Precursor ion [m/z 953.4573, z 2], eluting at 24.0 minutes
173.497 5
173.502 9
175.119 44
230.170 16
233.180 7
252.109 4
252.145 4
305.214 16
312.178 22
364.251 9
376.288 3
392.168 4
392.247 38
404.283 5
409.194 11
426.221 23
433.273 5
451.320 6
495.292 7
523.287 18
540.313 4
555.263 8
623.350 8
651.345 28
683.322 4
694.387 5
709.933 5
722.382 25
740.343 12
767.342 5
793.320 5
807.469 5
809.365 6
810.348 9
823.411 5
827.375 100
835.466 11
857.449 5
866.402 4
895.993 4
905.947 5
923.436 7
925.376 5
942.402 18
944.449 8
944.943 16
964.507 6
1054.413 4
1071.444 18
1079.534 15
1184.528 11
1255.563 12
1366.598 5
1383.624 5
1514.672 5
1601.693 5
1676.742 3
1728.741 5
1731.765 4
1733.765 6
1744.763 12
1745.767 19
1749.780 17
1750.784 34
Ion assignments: [(175.12, "y1 +R"), (312.18, "y2 +H"), (426.22, "y3 +N"), (555.26, "y4 +E"), (683.32, "y5 +Q"), (740.34, "y6 +G"), (827.38, "y7 +S"), (942.40, "y8 +D"), (1071.44, "y9 +E"), (1184.53, "y10 +I"), (1255.56, "y11 +A"), (1383.62, "y12 +Q"), (1514.67, "y13 +M"), (392.25, "b1 +(tmtpro)-S"), (523.29, "b2 +M"), (651.35, "b3 +Q"), (722.38, "b4 +A"), (835.47, "b5 +I"), (964.51, "b6 +E"), (1079.53, "b7 +D"), (866.40, "b13^2"), (409.19, "y3-17"), (809.37, "y7-18"), (810.35, "y7-17"), (925.38, "y8-17"), (1054.41, "y9-17"), (1366.60, "y12-17"), (364.25, "a1"), (495.29, "a2"), (623.35, "a3"), (694.39, "a4"), (807.47, "a5"), (944.45, "precursor-18^2"), (944.94, "precursor-17^2"), (252.11, "int. NH"), (305.21, "cleaved tag")]
Proposed peptide: (tmtpro)-SMQAIEDSGQENHR
Posterior probability: 99%
Share of listed intensity explained: 72%
Backbone bonds with an ion: 13 of 13
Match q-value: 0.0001
Species: Rattus norvegicus
Residues whose order the peaks leave open: none

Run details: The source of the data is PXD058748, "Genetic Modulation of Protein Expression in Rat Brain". Sample organism: Rattus norvegicus. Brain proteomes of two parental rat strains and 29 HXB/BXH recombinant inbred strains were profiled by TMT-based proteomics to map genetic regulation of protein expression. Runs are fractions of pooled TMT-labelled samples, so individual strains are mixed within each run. Sample details: material: whole brain. For digestion, trypsin was used. The fragmentation method was HCD, and the measurements were made on Orbitrap Fusion.